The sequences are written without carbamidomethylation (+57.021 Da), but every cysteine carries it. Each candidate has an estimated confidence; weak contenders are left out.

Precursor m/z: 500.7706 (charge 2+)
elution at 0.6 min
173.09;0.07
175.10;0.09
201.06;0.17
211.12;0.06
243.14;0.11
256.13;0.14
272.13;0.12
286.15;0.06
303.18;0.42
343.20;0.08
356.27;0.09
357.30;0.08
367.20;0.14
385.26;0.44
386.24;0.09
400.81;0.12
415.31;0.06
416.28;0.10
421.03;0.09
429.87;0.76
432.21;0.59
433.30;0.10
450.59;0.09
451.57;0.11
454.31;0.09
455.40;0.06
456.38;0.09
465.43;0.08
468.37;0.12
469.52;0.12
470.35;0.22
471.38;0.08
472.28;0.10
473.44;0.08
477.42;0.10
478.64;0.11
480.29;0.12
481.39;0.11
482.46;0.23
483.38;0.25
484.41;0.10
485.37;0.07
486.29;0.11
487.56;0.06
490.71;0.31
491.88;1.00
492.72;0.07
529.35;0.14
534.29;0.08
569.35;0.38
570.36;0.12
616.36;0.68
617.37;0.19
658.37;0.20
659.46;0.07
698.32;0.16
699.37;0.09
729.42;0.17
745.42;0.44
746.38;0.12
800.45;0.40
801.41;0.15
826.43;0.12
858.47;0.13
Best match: AALELAEQR
Conf.: highly likely, 90%
Matched intensity: 59%
Backbone bonds with an ion: 7 of 8
Observed mass: 999.527 Da
Residues the ladder does not order: L5-A6
Peaks accounted for: 491.88 (p-H2O++), 429.87 (y7++), 616.36 (y5+), 432.21 (y3+), 745.42 (y6+), 385.26 (b4+), 303.18 (y2+), 569.35 (b6+), 470.35 (a5+), 617.37 (y5+ 13C), 698.32 (b7+), 367.20 (b4-H2O+), 256.13 (b3+), 858.47 (y7+), 480.29 (b5-H2O+), 570.36 (b6+ 13C), 746.38 (y6+ 13C), 826.43 (b8+), 433.30 (y3+ 13C), 699.37 (b7+ 13C), 386.24 (b4+ 13C), 175.10 (y1+), 465.43 (y8++), 415.31 (y3-NH3+), 286.15 (y2-NH3+)

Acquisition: Cleaved with trypsin. The instrument was LTQ Orbitrap Velos. Fragments were measured at unit resolution, so match them within 0.5 m/z.